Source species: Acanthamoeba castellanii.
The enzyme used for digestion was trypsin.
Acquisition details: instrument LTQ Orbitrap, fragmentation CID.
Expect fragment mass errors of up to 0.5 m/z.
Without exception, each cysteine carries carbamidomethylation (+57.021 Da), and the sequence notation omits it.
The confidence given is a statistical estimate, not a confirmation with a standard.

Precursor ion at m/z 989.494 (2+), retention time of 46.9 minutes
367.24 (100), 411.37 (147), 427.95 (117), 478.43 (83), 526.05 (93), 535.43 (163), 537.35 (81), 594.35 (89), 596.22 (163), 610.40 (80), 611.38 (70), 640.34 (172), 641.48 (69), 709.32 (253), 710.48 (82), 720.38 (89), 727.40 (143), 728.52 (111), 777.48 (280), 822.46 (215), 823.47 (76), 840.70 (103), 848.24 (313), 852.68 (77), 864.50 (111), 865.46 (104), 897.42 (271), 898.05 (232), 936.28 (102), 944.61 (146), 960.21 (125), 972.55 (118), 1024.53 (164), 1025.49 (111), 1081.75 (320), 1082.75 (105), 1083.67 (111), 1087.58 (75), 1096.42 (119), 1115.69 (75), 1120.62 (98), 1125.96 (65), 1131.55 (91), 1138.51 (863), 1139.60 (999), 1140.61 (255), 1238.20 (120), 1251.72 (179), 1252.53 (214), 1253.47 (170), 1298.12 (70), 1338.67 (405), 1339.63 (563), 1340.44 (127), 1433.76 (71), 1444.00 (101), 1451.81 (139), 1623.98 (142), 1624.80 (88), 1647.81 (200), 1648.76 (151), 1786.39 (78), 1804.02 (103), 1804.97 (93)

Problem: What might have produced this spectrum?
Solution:
* LAVAGDISIGGCSGGQGFGVR - 0.99

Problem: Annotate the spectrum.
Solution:
y_4: 478.43
y_5: 535.43
b_7: 640.34
b_7 isotope: 641.48
b_8-H2O: 709.32
b_8-H2O isotope: 710.48
y_7: 720.38
b_8: 727.40
y_8: 777.48
b_9-H2O: 822.46
b_9-H2O isotope: 823.47
b_9: 840.70
y_18++: 848.24
y_9: 864.50
b_10 or y_19++: 897.42
y_10: 1024.53
y_10 isotope: 1025.49
y_11: 1081.75
y_11 isotope: 1082.75
y_12-H2O: 1120.62
y_12: 1138.51
y_13: 1251.72
y_14: 1338.67
y_15-H2O: 1433.76
y_15: 1451.81
y_17: 1623.98
y_17 isotope: 1624.80
b_18: 1647.81
b_18 isotope: 1648.76
b_20: 1804.02
b_20 isotope: 1804.97